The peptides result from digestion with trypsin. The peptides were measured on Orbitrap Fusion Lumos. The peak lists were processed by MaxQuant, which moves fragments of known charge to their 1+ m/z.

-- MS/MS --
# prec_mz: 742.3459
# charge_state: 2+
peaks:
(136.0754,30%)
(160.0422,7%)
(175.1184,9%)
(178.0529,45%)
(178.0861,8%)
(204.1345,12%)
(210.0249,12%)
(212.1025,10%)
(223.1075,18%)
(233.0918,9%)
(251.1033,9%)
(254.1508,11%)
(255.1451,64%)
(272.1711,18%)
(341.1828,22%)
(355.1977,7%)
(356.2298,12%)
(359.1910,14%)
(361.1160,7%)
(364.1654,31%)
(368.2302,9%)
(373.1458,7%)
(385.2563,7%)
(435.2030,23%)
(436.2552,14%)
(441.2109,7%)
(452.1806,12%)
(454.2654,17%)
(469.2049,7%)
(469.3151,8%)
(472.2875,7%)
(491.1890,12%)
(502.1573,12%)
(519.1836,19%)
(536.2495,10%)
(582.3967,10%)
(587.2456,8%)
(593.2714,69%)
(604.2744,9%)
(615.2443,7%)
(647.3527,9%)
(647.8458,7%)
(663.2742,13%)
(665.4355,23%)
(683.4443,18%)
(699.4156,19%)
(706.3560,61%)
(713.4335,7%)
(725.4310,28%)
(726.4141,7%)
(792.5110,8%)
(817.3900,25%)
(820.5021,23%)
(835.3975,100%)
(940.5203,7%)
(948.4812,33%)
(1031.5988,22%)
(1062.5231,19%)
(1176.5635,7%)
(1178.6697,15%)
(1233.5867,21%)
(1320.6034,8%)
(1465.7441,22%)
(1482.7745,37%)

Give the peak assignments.
835.3975 y8
593.2714 y6
706.3560 y7
948.4812 y9
364.1654 y3
136.0754 immonium Y
817.3900 y8-H2O
435.2030 y4
1233.5867 y12
1062.5231 y10
519.1836 b5-NH3
223.1075 a2
204.1345 y2
536.2495 y5
251.1033 b2
233.0918 b2-H2O
1176.5635 y11
373.1458 SGNN internal

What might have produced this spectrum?
YSGNNIELGTAC[Carbamidomethyl]GK, probability 0.99

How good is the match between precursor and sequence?
Calc. m/z 742.3459, error 0.0 ppm.

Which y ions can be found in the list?
y2, y3, y4, y5, y6, y7, y8, y9, y10, y11 and y12.

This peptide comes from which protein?
Large ribosomal subunit protein eL30 (Rpl30, P62889), residues 74 to 87.

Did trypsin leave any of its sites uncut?
None.